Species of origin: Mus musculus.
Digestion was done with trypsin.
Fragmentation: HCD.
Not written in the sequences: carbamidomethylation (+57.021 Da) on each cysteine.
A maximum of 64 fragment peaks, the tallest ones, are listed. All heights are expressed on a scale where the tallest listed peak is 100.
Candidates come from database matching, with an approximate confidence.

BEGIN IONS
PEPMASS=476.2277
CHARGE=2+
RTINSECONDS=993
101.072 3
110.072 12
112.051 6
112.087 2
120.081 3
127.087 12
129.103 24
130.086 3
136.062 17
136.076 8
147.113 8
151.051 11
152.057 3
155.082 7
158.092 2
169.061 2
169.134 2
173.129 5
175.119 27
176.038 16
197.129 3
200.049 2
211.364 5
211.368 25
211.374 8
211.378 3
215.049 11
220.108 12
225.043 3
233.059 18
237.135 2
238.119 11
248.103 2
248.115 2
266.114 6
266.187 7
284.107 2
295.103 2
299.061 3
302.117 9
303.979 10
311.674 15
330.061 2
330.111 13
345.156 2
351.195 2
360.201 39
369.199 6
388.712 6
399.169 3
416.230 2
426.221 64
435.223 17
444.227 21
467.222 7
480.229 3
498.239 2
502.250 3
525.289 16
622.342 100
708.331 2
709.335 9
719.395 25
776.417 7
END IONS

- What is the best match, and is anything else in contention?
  {"(+27.99)-M(+15.99)GPPVGGHR": "90%"}

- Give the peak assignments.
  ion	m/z
H immonium	110.072
R-NH3 immonium	112.087
internal GP-CO	127.087
internal GP	155.082
y1-NH3	158.092
b2-CH4SO	169.061
internal PV-CO	169.134
y1	175.119
b1	176.038
internal PV	197.129
b2-H2O	215.049
b2	233.059
b3-CH4SO	266.114
a3	302.117
y6^2	311.674
b3	330.111
y7^2	360.201
y3	369.199
y8^2	388.712
y4	426.221
prec-CH4SO^2	444.227
prec-H2O^2	467.222
y5	525.289
y6	622.342
y7	719.395
y8	776.417